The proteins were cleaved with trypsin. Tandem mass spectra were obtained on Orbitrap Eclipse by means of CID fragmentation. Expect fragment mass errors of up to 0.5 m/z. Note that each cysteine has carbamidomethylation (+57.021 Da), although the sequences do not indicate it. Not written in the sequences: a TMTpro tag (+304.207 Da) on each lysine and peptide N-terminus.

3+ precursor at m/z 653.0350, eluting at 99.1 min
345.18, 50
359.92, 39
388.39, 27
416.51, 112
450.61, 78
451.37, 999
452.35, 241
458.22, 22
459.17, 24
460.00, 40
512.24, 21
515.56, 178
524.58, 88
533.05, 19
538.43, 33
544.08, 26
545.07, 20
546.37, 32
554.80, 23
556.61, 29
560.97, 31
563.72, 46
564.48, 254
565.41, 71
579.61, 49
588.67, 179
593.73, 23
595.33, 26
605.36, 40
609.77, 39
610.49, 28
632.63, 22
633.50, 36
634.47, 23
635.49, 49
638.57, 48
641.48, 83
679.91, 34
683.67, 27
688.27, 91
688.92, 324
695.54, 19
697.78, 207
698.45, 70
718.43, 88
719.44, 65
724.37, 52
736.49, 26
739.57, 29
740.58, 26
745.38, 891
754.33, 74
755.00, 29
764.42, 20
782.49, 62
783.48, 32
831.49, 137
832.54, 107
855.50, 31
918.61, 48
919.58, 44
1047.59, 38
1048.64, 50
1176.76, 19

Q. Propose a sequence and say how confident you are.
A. DANILSEQMSLK
Probability: 99%

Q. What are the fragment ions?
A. 451.37 (y1) | 564.48 (y2) | 782.49 (y4) | 605.36 (b3) | 718.43 (b4) | 831.49 (b5) | 416.51 (b5++) | 918.61 (b6) | 1047.59 (b7) | 524.58 (b7++) | 588.67 (b8++) | 697.78 (b10++) | 633.50 (y3-H2O) | 515.56 (b7-H2O++) | 688.27 (b10-H2O++) | 745.38 (b11-H2O++) | 452.35 (y1 isotope) | 565.41 (y2 isotope) | 783.48 (y4 isotope)

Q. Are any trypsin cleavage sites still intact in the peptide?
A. No.

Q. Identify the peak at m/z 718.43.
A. The peak at m/z 718.43 is the ion b4, which here means the first 4 residues (DANI), charge 1+.

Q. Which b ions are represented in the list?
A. b3, b4, b5, b6, b7, b8 and b10.

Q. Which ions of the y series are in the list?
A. y1, y2 and y4.